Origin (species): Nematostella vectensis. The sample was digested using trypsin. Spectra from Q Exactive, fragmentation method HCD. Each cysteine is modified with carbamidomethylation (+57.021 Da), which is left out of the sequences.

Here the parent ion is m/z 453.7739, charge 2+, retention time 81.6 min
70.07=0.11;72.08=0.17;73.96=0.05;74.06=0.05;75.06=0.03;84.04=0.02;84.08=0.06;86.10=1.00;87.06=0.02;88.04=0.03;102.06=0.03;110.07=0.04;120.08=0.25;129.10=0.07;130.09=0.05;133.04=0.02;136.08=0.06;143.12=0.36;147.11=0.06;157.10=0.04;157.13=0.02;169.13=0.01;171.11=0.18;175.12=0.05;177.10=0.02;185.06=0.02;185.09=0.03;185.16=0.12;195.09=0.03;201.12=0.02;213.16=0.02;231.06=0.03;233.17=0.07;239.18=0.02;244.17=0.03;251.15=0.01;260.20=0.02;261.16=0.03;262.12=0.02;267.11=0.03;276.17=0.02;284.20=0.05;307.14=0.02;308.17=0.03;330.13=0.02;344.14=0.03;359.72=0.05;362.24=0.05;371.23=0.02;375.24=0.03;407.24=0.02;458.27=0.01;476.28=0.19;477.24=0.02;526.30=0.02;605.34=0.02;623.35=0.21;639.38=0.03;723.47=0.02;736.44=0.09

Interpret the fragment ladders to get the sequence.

Converting the precursor at m/z 453.7739 (2+) to neutral mass gives 905.533 Da.

The y-ion series, read from the C-terminus, with a start of 19.018 (water plus a proton):
y1 175.12: +156.10 = R
y2 276.17: +101.05 = T
y3 375.24: +99.07 = V
y4 476.28: +101.04 = T
y5 623.35: +147.07 = F
y6 736.44: +113.09 = L/I
From the last y ion to the whole peptide (MH+): 170.10 = tentatively A + V, or G + L/I, order unknown

From the N-terminus, the b series, with one proton (1.007) as its origin:
b2 171.11: +170.10 = tentatively A + V, or G + L/I, order unknown
b3 284.20: +113.09 = L/I

What the steps support is [gap 170.10]LFTVTR; they leave the rest open. Any L could be I.

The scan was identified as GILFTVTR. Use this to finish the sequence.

170.10: GI, 170.106 by calculation
The whole peptide comes to 905.533 Da, against 905.533 measured.

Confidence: 99%
Fragment annotation: imm. V 72.08, imm. T 74.06, imm. L/I 86.10, imm. F 120.08, a2 143.12, b2 171.11, y1 175.12, internal TV 201.12, internal LF-CO 233.17, internal LF 261.16, y2 276.17, b3 284.20, y6-H2O 2+ 359.72, y3 375.24, y4-H2O 458.27, y4 476.28, y5-H2O 605.34, y5 623.35, y6 736.44